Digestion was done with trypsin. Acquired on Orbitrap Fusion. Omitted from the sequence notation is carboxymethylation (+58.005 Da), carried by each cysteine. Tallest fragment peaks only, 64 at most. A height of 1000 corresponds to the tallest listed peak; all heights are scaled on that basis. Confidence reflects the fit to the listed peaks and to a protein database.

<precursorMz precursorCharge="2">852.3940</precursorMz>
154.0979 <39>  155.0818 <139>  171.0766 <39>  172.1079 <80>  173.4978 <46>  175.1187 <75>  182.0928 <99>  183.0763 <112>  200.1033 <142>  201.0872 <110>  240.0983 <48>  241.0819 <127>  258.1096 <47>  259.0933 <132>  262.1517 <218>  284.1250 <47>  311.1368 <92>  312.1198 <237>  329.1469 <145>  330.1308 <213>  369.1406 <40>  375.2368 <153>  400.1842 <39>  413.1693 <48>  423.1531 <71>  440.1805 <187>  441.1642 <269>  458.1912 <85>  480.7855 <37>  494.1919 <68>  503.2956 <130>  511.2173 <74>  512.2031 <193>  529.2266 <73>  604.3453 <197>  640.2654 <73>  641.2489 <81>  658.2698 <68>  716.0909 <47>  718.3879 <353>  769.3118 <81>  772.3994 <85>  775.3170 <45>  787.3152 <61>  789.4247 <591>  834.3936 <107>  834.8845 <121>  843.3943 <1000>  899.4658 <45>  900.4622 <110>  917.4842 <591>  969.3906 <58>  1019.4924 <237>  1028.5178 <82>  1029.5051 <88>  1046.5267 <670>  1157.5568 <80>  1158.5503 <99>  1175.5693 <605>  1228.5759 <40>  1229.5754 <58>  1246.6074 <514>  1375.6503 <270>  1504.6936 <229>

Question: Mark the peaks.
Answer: a2 = 172.1079, y1 = 175.1187, b2-H2O = 182.0928, b2-NH3 = 183.0763, b2 = 200.1033, internal-AE = 201.0872, internal-EQ-H2O = 240.0983, internal-EE-H2O = 241.0819, internal-EQ = 258.1096, internal-EE = 259.0933, y2 = 262.1517, b3-H2O = 311.1368, b3-NH3 = 312.1198, b3 = 329.1469, internal-AEE = 330.1308, y3 = 375.2368, b4-H2O = 440.1805, b4-NH3 = 441.1642, b4 = 458.1912, y4 = 503.2956, b5-H2O = 511.2173, b5-NH3 = 512.2031, b5 = 529.2266, y5 = 604.3453, b6-H2O = 640.2654, b6-NH3 = 641.2489, b6 = 658.2698, y6 = 718.3879, y7-NH3 = 772.3994, b7 = 787.3152, y7 = 789.4247, parent-H2O^2+ = 843.3943, y8-H2O = 899.4658, y8-NH3 = 900.4622, y8 = 917.4842, b9-NH3 = 969.3906, y9-H2O = 1028.5178, y9-NH3 = 1029.5051, y9 = 1046.5267, y10-H2O = 1157.5568, y10-NH3 = 1158.5503, y10 = 1175.5693, y11-NH3 = 1229.5754, y11 = 1246.6074, y12 = 1375.6503, y13 = 1504.6936

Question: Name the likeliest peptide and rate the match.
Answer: QAEEAEEQANTQLSR (confidence 99%)

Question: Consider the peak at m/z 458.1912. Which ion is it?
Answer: What appears at m/z 458.1912 is b4, namely the first 4 residues (QAEE), charge 1+.

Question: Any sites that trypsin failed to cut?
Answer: No missed sites.